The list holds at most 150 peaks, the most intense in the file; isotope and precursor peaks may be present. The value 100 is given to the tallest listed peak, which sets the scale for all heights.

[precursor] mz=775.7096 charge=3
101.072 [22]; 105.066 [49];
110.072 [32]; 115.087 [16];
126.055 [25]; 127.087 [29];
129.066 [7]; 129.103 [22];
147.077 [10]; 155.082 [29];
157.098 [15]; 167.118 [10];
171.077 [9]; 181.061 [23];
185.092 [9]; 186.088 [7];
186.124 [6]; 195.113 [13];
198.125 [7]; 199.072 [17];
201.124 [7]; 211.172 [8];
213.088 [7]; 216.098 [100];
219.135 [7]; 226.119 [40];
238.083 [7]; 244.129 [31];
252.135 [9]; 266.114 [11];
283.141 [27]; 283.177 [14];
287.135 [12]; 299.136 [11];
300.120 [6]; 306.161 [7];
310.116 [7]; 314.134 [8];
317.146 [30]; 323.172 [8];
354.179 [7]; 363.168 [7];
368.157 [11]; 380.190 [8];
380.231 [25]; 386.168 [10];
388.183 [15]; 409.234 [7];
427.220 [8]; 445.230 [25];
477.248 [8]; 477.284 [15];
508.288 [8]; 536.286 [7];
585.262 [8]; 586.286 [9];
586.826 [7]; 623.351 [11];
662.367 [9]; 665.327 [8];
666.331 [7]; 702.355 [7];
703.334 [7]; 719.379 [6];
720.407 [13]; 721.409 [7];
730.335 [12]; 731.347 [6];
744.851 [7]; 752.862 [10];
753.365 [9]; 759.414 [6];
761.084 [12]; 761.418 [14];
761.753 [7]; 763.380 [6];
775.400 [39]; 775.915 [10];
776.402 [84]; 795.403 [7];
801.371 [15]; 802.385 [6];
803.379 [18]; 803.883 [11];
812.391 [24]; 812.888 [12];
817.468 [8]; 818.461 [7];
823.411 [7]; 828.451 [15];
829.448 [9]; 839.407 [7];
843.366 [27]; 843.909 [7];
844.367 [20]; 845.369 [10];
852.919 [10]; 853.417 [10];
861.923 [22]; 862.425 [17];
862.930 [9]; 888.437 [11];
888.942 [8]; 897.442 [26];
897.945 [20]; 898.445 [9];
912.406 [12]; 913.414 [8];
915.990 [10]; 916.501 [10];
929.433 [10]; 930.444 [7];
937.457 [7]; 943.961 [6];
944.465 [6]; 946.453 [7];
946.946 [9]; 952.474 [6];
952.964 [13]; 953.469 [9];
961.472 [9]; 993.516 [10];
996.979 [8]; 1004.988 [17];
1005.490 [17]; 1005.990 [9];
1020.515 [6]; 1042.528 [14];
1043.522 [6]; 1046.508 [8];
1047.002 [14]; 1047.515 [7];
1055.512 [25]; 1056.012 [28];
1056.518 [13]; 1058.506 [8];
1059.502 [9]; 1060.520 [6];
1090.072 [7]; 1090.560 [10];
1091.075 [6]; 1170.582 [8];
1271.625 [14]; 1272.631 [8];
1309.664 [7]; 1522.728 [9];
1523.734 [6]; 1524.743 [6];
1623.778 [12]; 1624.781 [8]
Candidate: SQTSQAVTGGHTQIQAGSHTETV
Confidence: near certain, 99%
Modified residues: none
Calculated mass: 2324.0993 Da
Mass error: +3.3 ppm
Matched intensity: 44%
Source protein: Cornulin (CRNN, Q9UBG3)
Order not shown by the fragments: S1-Q2, G9-H11, G17-S18, H19-E21, T22-V23
Annotated peaks:
- imm. Q, 101.072
- imm. H, 110.072
- b2-NH3, 199.072
- y2-H2O, 201.124
- b2, 216.098
- y2, 219.135
- int(SQA), 287.135
- b3-H2O, 299.136
- b3-NH3, 300.120
- b3, 317.146
- int(HTE), 368.157
- b4-H2O, 386.168
- int(TSQA), 388.183
- b6-H2O, 585.262
- y5, 586.286
- y7, 730.335
- y15-H2O 2+, 752.862
- y15-H2O 2+ 13C, 753.365
- a8, 775.400
- y8, 801.371
- b8, 803.379
- y16 2+, 812.391
- y16 2+ 13C, 812.888
- y17-H2O 2+, 852.919
- y17-H2O 2+ 13C, 853.417
- y17 2+, 861.923
- y17 2+ 13C, 862.425
- y17 2+ 13C2, 862.930
- y18-H2O 2+, 888.437
- y18-H2O 2+ 13C, 888.942
- y18 2+, 897.442
- y18 2+ 13C, 897.945
- y18 2+ 13C2, 898.445
- y9-NH3, 912.406
- y9-NH3 13C, 913.414
- y9, 929.433
- y9 13C, 930.444
- y19-H2O 2+, 952.474
- y19-NH3 2+, 952.964
- y19-NH3 2+ 13C, 953.469
- y19 2+, 961.472
- y20 2+, 1004.988
- y20 2+ 13C, 1005.490
- y20 2+ 13C2, 1005.990
- y10, 1042.528
- y10 13C, 1043.522
- y21-H2O 2+, 1046.508
- y21-NH3 2+, 1047.002
- y21 2+, 1055.512
- y21 2+ 13C, 1056.012
- y21 2+ 13C2, 1056.518
- y11, 1170.582
- y12, 1271.625
- y12 13C, 1272.631
- y15, 1522.728
- y15 13C, 1523.734
- y15 13C2, 1524.743
- y16, 1623.778
- y16 13C, 1624.781

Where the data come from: The sample derives from Homo sapiens. These are HCD spectra.